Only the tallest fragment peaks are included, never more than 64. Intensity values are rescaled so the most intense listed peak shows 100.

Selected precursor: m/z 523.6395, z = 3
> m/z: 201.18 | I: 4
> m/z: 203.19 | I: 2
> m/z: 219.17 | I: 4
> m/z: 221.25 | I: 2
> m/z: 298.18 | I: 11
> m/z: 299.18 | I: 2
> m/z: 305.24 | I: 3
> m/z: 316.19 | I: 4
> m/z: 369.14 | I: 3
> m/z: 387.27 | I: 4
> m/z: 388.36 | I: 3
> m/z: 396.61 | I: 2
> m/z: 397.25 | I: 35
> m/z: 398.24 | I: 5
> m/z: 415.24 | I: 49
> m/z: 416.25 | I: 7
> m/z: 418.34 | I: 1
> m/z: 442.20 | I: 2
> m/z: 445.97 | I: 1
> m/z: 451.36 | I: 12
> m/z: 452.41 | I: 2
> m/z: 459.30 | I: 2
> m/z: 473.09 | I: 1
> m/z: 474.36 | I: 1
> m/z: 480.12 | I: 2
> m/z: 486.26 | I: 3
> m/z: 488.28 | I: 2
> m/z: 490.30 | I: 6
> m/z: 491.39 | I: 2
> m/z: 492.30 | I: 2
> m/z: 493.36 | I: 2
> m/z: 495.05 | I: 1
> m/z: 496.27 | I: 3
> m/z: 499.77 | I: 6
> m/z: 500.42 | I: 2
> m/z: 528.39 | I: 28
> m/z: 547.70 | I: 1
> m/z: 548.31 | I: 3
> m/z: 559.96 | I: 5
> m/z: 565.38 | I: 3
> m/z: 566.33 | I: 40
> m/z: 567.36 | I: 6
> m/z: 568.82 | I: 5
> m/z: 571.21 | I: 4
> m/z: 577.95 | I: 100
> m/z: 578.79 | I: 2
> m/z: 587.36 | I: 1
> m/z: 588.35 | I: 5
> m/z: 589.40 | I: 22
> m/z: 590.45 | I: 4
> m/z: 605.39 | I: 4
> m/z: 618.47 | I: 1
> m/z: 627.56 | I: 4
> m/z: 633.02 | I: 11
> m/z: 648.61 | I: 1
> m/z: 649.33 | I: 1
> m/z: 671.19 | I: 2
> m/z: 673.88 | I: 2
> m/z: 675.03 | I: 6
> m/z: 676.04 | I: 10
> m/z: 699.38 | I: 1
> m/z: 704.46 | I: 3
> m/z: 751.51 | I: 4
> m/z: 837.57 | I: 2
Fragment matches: 451.36 -> y1, 566.33 -> y2, 528.39 -> y4^2, 577.95 -> y5^2, 627.56 -> y6^2, 316.19 -> b3, 415.24 -> b4, 571.21 -> b6, 559.96 -> b8^2, 298.18 -> b3-18, 397.25 -> b4-18, 496.27 -> b5-18, 201.18 -> a2, 398.24 -> b4-18 13C, 416.25 -> b4 13C, 452.41 -> y1 13C, 567.36 -> y2 13C
Candidate: (ac)-ADSVVGK(itraq8)DK(itraq8) 0.99
Chemical formula: C54[13C]14H117N17[15N]2O22
Precursor mass error: -4.1 ppm
Matched intensity: 67%
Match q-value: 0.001
Observed mass: 1567.897 Da
Order not shown by the fragments: A1-S3

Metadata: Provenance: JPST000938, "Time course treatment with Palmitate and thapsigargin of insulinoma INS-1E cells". organism=Rattus rattus. Sample details: material: INS-1E insulinoma cells; strain: INS-1E. Protease used: trypsin. Instrument: LTQ Orbitrap Velos; fragmentation: CID. Fragment tolerance: 0.5 m/z.